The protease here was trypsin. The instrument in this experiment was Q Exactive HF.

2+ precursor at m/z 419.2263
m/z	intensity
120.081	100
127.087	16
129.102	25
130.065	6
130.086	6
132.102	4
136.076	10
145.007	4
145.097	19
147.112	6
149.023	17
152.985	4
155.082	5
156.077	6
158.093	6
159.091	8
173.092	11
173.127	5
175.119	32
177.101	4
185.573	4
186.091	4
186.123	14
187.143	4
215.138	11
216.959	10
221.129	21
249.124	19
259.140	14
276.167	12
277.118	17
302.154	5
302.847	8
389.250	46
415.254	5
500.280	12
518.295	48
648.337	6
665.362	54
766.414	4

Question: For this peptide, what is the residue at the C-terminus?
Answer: Arginine, symbol R.

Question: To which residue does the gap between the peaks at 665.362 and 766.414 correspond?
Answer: The distance between the peaks is 101.052, which fits the residue mass of threonine (T), 101.048.

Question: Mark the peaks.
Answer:
- y1+, 175.119
- y2+, 276.167
- y3+, 389.250
- y4+, 518.295
- y5+, 665.362
- y6+, 766.414
- b2+, 173.092
- y1-NH3+, 158.093
- y2-NH3+, 259.140
- y4-H2O+, 500.280
- y5-NH3+, 648.337
- b2-H2O+, 155.082
- b3-H2O+, 302.154
- a2+, 145.097
- internal-LT-CO, 187.143
- internal-LT, 215.138
- internal-TF-CO, 221.129
- internal-TF, 249.124
- internal-FE, 277.118
- immonium F, 120.081

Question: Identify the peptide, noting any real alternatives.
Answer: ATFELTR (prob. 0.99)